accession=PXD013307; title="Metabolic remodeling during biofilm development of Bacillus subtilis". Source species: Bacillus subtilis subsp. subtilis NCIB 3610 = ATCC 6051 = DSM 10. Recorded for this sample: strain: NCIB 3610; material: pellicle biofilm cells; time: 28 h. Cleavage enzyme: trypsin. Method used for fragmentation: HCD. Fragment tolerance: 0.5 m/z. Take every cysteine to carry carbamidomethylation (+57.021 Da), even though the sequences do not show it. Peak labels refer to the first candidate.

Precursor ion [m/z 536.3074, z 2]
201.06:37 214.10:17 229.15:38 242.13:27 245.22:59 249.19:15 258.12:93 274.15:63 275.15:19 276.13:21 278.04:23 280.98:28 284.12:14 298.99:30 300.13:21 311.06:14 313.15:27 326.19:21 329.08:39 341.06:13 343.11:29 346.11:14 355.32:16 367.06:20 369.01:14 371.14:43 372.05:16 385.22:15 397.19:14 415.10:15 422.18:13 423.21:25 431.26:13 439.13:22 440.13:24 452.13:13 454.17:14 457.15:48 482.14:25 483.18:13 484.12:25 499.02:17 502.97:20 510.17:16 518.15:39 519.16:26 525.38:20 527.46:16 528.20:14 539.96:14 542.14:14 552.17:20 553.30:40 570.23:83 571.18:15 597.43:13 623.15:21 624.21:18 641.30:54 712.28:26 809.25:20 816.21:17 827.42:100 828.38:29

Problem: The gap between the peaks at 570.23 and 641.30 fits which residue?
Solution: Taking the difference yields 71.07, in agreement with alanine (A), residue mass 71.04.

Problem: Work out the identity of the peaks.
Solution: y_2+ at 245.22, b_3+ at 258.12, b_4-H2O+ at 311.06, b_4+ at 329.08, y_4+ at 431.26, b_5-H2O+ at 439.13, b_5-NH3+ at 440.13, b_5+ at 457.15, precursor-H2O++ at 527.46, b_6+ at 570.23, b_6+ 13C at 571.18, b_7+ at 641.30, b_8+ at 712.28, b_9+ at 827.42, b_9+ 13C at 828.38

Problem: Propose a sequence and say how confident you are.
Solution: SGLAQLAADLL
Confidence: confident

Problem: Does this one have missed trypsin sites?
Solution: No missed sites.

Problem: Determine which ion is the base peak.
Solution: m/z 827.42 represents b_9+, namely the first 9 residues (SGLAQLAAD), charge 1+.

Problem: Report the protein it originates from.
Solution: Protein PhoH2 (ylaK, O07635), residues 432 to 442.

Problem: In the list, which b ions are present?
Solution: b3, b4, b5, b6, b7, b8 and b9.